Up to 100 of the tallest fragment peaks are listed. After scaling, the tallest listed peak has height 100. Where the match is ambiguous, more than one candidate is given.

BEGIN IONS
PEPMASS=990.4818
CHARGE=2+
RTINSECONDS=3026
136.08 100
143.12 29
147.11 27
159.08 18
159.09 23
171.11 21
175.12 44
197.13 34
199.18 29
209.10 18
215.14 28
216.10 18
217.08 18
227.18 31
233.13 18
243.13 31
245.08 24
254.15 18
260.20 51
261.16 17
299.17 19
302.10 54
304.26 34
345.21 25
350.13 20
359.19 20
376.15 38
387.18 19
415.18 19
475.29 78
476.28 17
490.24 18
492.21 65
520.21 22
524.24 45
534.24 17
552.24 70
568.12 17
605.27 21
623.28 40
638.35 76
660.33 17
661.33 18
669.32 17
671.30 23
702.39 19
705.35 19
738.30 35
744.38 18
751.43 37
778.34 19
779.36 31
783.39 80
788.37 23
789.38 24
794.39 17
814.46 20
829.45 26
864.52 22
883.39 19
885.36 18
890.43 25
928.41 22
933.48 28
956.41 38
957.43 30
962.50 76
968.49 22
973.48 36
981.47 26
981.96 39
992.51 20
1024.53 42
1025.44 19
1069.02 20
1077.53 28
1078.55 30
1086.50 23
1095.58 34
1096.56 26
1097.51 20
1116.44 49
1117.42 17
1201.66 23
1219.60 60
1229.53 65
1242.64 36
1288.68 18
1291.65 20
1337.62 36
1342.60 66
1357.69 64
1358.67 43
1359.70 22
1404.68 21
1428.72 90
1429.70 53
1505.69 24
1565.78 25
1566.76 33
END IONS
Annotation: 147.11 (y1 +K) | 260.20 (y2 +L) | 475.29 (y4 +SQ) | 638.35 (y5 +Y) | 751.43 (y6 +L) | 864.52 (y7 +L) | 1024.53 (y8 +C(+57.02)) | 1095.58 (y9 +A) | 1242.64 (y10 +F) | 1357.69 (y11 +D) | 1428.72 (y12 +A) | 1565.78 (y13 +H) | 783.39 (y13^2) | 245.08 (b2 +DE) | 302.10 (b3 +G) | 415.18 (b4 +L) | 552.24 (b5 +H) | 623.28 (b6 +A) | 738.30 (b7 +D) | 885.36 (b8 +F) | 956.41 (b9 +A) | 1116.44 (b10 +C(+57.02)) | 1229.53 (b11 +L) | 1342.60 (b12 +L) | 1505.69 (b13 +Y) | 1078.55 (y9-NH3) | 534.24 (b5-H2O) | 605.27 (b6-H2O) | 217.08 (a2) | 387.18 (a4) | 524.24 (a5) | 928.41 (a9) | 981.47 (precursor-H2O^2) | 981.96 (precursor-NH3^2) | 143.12 (internal-GL-CO) | 171.11 (internal-GL) | 199.18 (internal-LL-CO) | 209.10 (internal-HA) | 216.10 (internal-SQ) | 227.18 (internal-LL) | 136.08 (Y immonium)
Possible identities:
- DEGLHADFAC(+57.02)LLYSQLK, confident, 99%
Calculated mass: 1978.9459 Da; Precursor mass error: +1.6 ppm; Cleavages seen: 14 of 16; Source protein: Ribonucleoside-diphosphate reductase small subunit (TGGT1_207060, S7W4X7); Location: 267-283

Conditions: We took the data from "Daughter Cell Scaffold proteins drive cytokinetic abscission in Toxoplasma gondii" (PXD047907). The sample was sourced from Toxoplasma gondii GT1. Tachyzoite lysates immunoprecipitated with anti-HA (Protein A beads); inputs urea/trypsin digested, IPs digested with iST kit (Trypsin/LysC); nanoLC C18 90 min gradient on Q Exactive HF, DDA top20 HCD. Recorded for this sample: material: tachyzoites. Proteolysis was carried out with trypsin.